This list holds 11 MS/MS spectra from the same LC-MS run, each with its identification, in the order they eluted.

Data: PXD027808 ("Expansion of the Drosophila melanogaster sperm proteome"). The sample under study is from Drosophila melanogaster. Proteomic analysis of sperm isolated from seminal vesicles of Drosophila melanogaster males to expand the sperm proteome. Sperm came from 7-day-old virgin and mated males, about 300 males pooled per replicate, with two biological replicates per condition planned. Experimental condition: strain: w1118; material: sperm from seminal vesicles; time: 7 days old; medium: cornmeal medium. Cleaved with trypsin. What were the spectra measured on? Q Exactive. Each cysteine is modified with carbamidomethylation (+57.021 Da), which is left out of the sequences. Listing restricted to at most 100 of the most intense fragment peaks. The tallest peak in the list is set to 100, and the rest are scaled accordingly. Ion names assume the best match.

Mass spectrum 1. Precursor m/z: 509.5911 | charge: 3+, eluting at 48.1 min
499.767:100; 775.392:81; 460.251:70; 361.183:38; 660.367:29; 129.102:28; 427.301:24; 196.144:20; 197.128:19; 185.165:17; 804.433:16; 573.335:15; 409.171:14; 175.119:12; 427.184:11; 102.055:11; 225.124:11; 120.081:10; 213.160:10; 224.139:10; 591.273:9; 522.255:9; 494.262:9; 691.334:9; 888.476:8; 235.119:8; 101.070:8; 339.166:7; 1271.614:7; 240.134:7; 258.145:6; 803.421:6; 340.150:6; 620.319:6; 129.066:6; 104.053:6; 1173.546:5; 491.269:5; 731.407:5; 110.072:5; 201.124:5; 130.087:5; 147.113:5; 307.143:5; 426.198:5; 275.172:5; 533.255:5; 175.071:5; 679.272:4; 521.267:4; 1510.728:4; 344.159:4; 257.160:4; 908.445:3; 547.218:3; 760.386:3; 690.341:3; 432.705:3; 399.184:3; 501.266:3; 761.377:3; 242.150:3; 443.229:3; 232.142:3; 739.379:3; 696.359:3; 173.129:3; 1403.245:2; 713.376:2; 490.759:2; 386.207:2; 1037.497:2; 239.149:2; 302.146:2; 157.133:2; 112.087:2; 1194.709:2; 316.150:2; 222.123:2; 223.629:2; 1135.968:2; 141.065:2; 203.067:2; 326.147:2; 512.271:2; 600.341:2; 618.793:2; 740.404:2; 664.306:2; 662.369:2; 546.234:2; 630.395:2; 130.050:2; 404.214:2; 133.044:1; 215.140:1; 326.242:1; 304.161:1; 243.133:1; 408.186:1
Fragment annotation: y1 +K = 147.113 | y2 +Q = 275.172 | y3 +E = 404.214 | y4 +E = 533.255 | y6 +NL = 760.386 | y9 +HEF = 1173.546 | b2 +KQ = 257.160 | b4 +PH = 491.269 | b5 +E = 620.319 | y1-H2O = 129.102 | y1-NH3 = 130.087 | y2-NH3 = 258.145 | y3-H2O = 386.207 | b2-H2O = 239.149 | b2-NH3 = 240.134 | b2-H2O 2+ = 120.081 | b5-NH3 2+ = 302.146 | b7-NH3 2+ = 432.705 | imm. Q = 101.070 | imm. E = 102.055 | imm. H = 110.072
Ranking: {"KQPHEFNLEEQK": "90%"}
Monoisotopic mass: 1525.7525 Da
Cleavages seen: 9 of 11
Neutral mass: 1525.751 Da
Likely interfering peptide: QLDSIVGER [z=2] - y1 = 175.119 | b2 = 242.150 | y2 = 304.161 | y3 = 361.183 | y4 = 460.251 | y5 = 573.335 | y6 = 660.367 | y7 = 775.392 | y8 = 888.476

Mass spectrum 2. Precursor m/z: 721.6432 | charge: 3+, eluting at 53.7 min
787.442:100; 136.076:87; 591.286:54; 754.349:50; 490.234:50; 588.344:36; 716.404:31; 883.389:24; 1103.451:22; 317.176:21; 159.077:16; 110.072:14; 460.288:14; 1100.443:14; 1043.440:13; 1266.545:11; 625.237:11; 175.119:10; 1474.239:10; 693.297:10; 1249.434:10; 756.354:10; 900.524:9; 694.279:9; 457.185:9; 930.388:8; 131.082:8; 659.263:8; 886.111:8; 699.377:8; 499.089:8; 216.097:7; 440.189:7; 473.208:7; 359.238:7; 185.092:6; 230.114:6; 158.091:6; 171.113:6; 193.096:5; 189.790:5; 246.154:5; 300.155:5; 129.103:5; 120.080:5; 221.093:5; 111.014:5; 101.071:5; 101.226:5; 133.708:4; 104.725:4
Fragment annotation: y1 +R = 175.119 | y5 = 490.234 | y6 +T = 591.286 | y7 +Y = 754.349 | y8 +E = 883.389 | y11 +YGY = 1266.545 | b2 +QT = 230.114 | y1-NH3 = 158.091 | y5-NH3 = 473.208 | b6-H2O = 693.297 | b6-NH3 = 694.279 | b7-H2O 2+ = 440.189 | b9-NH3 = 1100.443 | a1 = 101.071 | int TG-CO = 131.082 | int TG = 159.077 | int YG-CO = 193.096 | int TN = 216.097 | int YG = 221.093 | imm. H = 110.072 | imm. Y = 136.076
Ranking: {"QTNTEHWYGYEYTGNSGR": "90%"}
Monoisotopic mass: 2161.9090 Da
Cleavages seen: 7 of 17
Neutral mass: 2161.908 Da

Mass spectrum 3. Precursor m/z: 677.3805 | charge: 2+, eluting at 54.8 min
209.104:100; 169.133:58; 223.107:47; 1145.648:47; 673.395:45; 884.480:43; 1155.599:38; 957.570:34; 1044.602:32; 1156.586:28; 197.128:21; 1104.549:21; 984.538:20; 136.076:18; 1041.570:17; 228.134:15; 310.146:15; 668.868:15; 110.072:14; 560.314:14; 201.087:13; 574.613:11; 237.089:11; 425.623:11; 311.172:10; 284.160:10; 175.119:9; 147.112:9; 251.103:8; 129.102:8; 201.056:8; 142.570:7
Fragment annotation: y1 +R = 175.119 | y9 = 957.570 | y10 +S = 1044.602 | y11 +T = 1145.648 | b2 +AH = 209.104 | b3 +T = 310.146 | precursor-NH3 2+ = 668.868 | imm. H = 110.072
Ranking: {"AHTSPITALTVSR": "90%"}
Monoisotopic mass: 1352.7412 Da
Cleavages seen: 4 of 12
Neutral mass: 1352.746 Da

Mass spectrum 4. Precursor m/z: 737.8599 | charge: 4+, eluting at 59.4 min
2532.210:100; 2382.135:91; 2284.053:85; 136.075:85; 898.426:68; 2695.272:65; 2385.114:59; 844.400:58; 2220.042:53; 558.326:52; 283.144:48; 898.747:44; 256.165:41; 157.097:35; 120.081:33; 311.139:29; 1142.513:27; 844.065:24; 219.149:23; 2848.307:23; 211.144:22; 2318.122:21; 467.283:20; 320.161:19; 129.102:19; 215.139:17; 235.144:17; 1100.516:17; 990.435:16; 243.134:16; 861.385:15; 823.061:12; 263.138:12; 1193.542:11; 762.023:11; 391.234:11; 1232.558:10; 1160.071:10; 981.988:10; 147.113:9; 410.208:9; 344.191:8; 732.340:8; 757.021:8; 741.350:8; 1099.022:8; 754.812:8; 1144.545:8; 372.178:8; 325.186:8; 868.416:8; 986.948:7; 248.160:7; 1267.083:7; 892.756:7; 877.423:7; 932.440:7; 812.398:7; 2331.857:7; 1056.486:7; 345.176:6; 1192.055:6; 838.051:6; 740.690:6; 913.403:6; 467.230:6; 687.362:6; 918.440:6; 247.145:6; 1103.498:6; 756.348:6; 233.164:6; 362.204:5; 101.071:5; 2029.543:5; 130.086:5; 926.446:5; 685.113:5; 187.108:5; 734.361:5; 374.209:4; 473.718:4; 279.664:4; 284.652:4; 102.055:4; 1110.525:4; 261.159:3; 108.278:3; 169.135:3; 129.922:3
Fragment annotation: y1 +K = 147.113 | y3 +QS = 362.204 | y5 +PV = 558.326 | y5 2+ = 279.664 | y6 +E = 687.362 | y6 2+ = 344.191 | y15 2+ = 868.416 | y17 2+ +NL = 981.988 | y19 2+ +SM(ox) = 1099.022 | y20 +S = 2284.053 | y20 2+ = 1142.513 | y20 3+ = 762.023 | y21 2+ +V = 1192.055 | y22 3+ +F = 844.065 | y23 3+ +Y = 898.426 | b2 +VG = 157.097 | b3 +V = 256.165 | b10 = 1100.516 | y1-NH3 = 130.086 | y3-NH3 = 345.176 | y21-CH4SO 2+ = 1160.071 | a2 = 129.102 | int GVY = 320.161 | int PVQ = 325.186 | int VYF = 410.208 | int GVYF = 467.230 | imm. Q = 101.071 | imm. E = 102.055 | imm. F = 120.081 | imm. Y = 136.075 | y22 3+ isotope = 844.400
Ranking: {"VGVYFVSSM(ox)NLNRPHGEETQEPVQSK": "99%"}
Monoisotopic mass: 2947.4134 Da
Cleavages seen: 13 of 25
Neutral mass: 2947.410 Da

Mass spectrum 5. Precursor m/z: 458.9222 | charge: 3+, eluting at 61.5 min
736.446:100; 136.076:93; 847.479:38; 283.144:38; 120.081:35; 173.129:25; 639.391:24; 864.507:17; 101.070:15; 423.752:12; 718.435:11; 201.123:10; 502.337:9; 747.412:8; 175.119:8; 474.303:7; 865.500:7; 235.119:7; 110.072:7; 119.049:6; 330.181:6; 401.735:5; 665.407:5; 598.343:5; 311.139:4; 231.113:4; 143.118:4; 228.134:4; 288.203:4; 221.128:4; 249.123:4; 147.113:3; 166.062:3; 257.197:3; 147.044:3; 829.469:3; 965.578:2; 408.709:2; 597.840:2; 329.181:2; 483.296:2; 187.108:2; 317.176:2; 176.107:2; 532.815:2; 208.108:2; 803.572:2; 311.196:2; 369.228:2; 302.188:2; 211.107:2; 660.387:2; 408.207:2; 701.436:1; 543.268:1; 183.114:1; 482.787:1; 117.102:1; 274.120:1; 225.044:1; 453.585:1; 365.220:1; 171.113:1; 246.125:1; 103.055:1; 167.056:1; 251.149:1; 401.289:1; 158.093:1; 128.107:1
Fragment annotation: y1 +R = 175.119 | y2 +I = 288.203 | y3 +L = 401.289 | y4 +T = 502.337 | y5 +H = 639.391 | y6 +P = 736.446 | y7 +Q = 864.507 | y9 2+ +TV = 532.815 | b2 +YF = 311.139 | y1-NH3 = 158.093 | y5-H2O 2+ = 311.196 | y6-H2O = 718.435 | y7-NH3 = 847.479 | y7-H2O 2+ = 423.752 | y10-NH3 2+ = 597.840 | a2 = 283.144 | int TV-CO = 173.129 | int TV-H2O = 183.114 | int TV = 201.123 | int FT-CO = 221.128 | int VQ = 228.134 | int FT-H2O = 231.113 | int PH = 235.119 | int FT = 249.123 | int TVQ = 329.181 | imm. Q = 101.070 | imm. H = 110.072 | imm. F = 120.081 | imm. Y = 136.076
Ranking: {"YFTVQPHTLIR": "99%"}
Monoisotopic mass: 1373.7456 Da
Cleavages seen: 8 of 10
Neutral mass: 1373.745 Da

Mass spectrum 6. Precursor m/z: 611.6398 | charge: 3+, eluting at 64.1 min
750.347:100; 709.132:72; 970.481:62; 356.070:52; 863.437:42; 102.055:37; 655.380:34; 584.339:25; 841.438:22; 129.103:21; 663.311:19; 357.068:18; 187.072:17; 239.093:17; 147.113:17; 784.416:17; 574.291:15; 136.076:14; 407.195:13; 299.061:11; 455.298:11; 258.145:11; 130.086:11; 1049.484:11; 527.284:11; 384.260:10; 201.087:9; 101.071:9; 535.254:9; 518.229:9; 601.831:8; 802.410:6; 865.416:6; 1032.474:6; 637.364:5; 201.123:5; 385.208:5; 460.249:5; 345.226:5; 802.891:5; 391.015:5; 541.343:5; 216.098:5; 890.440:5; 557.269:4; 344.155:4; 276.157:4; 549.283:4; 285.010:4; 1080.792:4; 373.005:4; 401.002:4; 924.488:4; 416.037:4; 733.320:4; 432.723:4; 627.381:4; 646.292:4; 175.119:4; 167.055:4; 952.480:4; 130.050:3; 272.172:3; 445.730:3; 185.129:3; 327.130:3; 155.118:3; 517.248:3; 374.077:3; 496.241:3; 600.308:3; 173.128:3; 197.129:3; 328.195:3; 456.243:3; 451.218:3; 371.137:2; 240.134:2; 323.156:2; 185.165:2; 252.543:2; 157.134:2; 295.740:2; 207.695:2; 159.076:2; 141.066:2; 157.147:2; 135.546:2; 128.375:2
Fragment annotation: y1 +K = 147.113 | y2 +E = 276.157 | y3 +M = 407.195 | y4 +Q = 535.254 | y5 +Q = 663.311 | y6 +S = 750.347 | y7 +L = 863.437 | y9 +GE = 1049.484 | b4 = 384.260 | b5 +A = 455.298 | b6 +E = 584.339 | b7 +A = 655.380 | b7 2+ = 328.195 | b8 +E = 784.416 | b9 +G = 841.438 | b10 +E = 970.481 | y1-H2O = 129.103 | y1-NH3 = 130.086 | y2-H2O = 258.145 | y4-H2O = 517.248 | y4-NH3 = 518.229 | y5-NH3 = 646.292 | y5-H2O 2+ = 323.156 | y6-NH3 = 733.320 | y9-NH3 = 1032.474 | b7-H2O = 637.364 | b10-H2O = 952.480 | a7 = 627.381 | int AL-CO = 157.134 | int EG-CO = 159.076 | int LS-CO = 173.128 | int AL = 185.129 | int EG = 187.072 | int AE = 201.087 | int LS = 201.123 | int SQ = 216.098 | int SQQ = 344.155 | int ALAE = 385.208 | imm. Q = 101.071 | imm. E = 102.055
Ranking: {"KAALAEAEGELSQQMEK": "99%"}
Monoisotopic mass: 1831.8986 Da
Cleavages seen: 13 of 16
Neutral mass: 1831.898 Da

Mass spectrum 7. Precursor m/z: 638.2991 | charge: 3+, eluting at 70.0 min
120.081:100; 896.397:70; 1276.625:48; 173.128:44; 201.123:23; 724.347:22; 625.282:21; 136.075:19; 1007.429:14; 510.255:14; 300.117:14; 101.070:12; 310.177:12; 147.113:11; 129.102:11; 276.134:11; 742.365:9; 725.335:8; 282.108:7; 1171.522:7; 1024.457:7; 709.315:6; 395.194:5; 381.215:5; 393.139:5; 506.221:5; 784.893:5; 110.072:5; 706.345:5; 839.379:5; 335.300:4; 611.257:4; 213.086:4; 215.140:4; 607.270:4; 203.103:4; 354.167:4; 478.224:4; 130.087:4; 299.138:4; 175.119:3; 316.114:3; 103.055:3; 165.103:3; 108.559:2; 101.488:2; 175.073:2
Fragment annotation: y1 +K = 147.113 | y2 +Y = 310.177 | y3 +A = 381.215 | y4 +E = 510.255 | y5 +D = 625.282 | y6 +V = 724.347 | y7 +D = 839.379 | y8 +G = 896.397 | y9 +Q = 1024.457 | y10 +F = 1171.522 | b2 +TV = 201.123 | b7 = 742.365 | y1-H2O = 129.102 | y1-NH3 = 130.087 | y5-H2O = 607.270 | y6-H2O = 706.345 | y6-NH3 2+ = 354.167 | y9-NH3 = 1007.429 | a2 = 173.128 | int PD = 213.086 | int FQ = 276.134 | int PDS-H2O = 282.108 | int PDS = 300.117 | int DEA = 316.114 | imm. Q = 101.070 | imm. F = 120.081 | imm. Y = 136.075
Ranking: {"TVEPDSIFQGDVDEAYK": "99%"}
Monoisotopic mass: 1911.8738 Da
Cleavages seen: 11 of 16
Neutral mass: 1911.875 Da

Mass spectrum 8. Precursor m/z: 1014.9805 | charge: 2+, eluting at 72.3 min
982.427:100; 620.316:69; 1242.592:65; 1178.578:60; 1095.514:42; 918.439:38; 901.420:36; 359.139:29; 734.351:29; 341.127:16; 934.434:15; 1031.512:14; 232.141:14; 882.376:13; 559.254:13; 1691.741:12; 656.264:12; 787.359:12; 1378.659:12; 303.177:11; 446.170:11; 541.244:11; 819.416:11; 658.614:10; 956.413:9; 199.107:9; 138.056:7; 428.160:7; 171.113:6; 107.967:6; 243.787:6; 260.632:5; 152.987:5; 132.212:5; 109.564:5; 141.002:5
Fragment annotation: y2 +GR = 232.141 | y3 +A = 303.177 | y6 +PGY = 620.316 | y7 +N = 734.351 | y9 +TM(ox) = 982.427 | y10 +I = 1095.514 | y11 +F = 1242.592 | b7 = 787.359 | b8 +F = 934.434 | y9-CH4SO = 918.439 | b6-H2O = 656.264 | int PT-CO = 171.113 | int PT = 199.107 | int PTC-H2O = 341.127 | int PTC = 359.139 | int PTCS = 446.170 | int PTCSI = 559.254
Ranking: {"LDPTCSIFITM(ox)NPGYAGR": "90%"}
Monoisotopic mass: 2027.9445 Da
Cleavages seen: 7 of 17
Neutral mass: 2027.946 Da

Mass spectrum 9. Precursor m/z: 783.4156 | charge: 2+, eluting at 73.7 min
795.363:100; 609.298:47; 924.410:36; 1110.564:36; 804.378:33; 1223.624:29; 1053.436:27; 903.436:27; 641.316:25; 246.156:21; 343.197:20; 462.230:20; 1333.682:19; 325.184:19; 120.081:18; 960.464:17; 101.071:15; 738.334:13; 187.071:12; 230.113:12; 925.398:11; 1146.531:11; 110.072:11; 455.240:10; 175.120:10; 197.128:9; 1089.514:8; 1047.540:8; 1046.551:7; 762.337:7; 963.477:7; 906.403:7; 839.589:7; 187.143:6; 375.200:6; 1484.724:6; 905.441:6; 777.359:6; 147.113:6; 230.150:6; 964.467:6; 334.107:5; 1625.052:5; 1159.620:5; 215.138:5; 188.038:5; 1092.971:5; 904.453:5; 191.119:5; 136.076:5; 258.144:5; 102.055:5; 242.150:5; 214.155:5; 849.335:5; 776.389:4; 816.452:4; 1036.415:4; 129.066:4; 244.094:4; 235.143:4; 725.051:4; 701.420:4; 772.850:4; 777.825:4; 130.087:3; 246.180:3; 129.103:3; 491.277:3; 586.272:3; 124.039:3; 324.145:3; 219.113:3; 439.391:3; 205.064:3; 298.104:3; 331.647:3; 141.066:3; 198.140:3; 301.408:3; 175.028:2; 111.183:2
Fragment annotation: y1 +K = 147.113 | y2 +V = 246.180 | y6 = 701.420 | y7 +D = 816.452 | y8 +M(ox) = 963.477 | y9 +F = 1110.564 | y10 +I = 1223.624 | b2 +IT = 215.138 | b3 +Q = 343.197 | y1-H2O = 129.103 | y1-NH3 = 130.087 | y9-CH4SO = 1046.551 | y11-H2O = 1333.682 | b2-H2O = 197.128 | b3-H2O = 325.184 | a2 = 187.143 | imm. Q = 101.071 | imm. F = 120.081
Ranking: {"ITQIFM(ox)DDLNIVK": "99%"}
Monoisotopic mass: 1564.8171 Da
Cleavages seen: 8 of 12
Neutral mass: 1564.817 Da
Likely interfering peptide: AFVHWYVGEGM(ox)EEGEFSEAR [z=3] - y1 = 175.120 | b2 = 219.113 | y2 = 246.156 | y3 = 375.200 | b4 = 455.240 | y4 = 462.230 | y5 = 609.298 | b5 = 641.316 | y7 = 795.363 | b6 = 804.378 | y8 = 924.410 | b9 = 1089.514 | b10 = 1146.531

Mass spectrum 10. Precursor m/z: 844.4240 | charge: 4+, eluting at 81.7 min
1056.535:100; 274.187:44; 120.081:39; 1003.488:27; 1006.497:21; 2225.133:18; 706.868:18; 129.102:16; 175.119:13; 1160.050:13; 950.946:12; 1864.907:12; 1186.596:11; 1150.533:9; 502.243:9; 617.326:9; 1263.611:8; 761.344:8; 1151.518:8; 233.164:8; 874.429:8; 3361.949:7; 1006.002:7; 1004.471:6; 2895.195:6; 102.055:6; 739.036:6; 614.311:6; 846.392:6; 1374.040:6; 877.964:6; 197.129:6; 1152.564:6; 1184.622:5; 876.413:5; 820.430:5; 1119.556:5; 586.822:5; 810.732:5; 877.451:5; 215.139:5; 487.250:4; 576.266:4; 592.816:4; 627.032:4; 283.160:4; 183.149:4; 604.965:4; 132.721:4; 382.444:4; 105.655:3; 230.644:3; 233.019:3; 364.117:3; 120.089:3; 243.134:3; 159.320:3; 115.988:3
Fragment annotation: y1 +R = 175.119 | y2 +V = 274.187 | y5 +LDD = 617.326 | y7 +ND = 846.392 | y9 +PI = 1056.535 | y10 +K = 1184.622 | y10 2+ = 592.816 | y12 2+ +LD = 706.868 | y14 2+ +NI = 820.430 | y15 2+ +N = 877.451 | y17 2+ +EQ = 1006.002 | y19 +IT = 2225.133 | y20 2+ +F = 1186.596 | b4 2+ = 243.134 | b5 +E = 614.311 | b6 +M(ox) = 761.344 | b7 +I = 874.429 | b8 2+ +E = 502.243 | b9 +F = 1150.533 | b10 +I = 1263.611 | y16-NH3 = 1864.907 | int IT-H2O = 197.129 | int IT = 215.139 | imm. E = 102.055 | imm. F = 120.081
Ranking: {"KQLDEM(ox)IEFITEQNNILDKPINDLDDVR": "99%"}
Monoisotopic mass: 3373.6712 Da
Cleavages seen: 17 of 27
Neutral mass: 3373.667 Da

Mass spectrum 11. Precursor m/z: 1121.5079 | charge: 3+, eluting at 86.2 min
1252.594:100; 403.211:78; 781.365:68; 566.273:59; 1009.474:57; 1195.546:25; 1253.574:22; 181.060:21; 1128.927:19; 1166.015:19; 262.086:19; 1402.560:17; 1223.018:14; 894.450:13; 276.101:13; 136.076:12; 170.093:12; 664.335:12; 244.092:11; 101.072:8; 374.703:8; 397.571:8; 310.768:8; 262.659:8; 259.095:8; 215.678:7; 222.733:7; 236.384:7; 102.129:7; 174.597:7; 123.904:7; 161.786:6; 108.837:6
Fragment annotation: y3 +PMR = 403.211 | y4 +Y = 566.273 | y6 +SQ = 781.365 | y7 +L = 894.450 | y8 +D = 1009.474 | y9 +W = 1195.546 | int DQ = 244.092 | imm. Q = 101.072 | imm. Y = 136.076
Ranking: {"LVQAM(ox)ETIDQINEEETSYGWDLSQYPMR": "90%"}
Monoisotopic mass: 3361.5119 Da
Cleavages seen: 6 of 27
Neutral mass: 3361.502 Da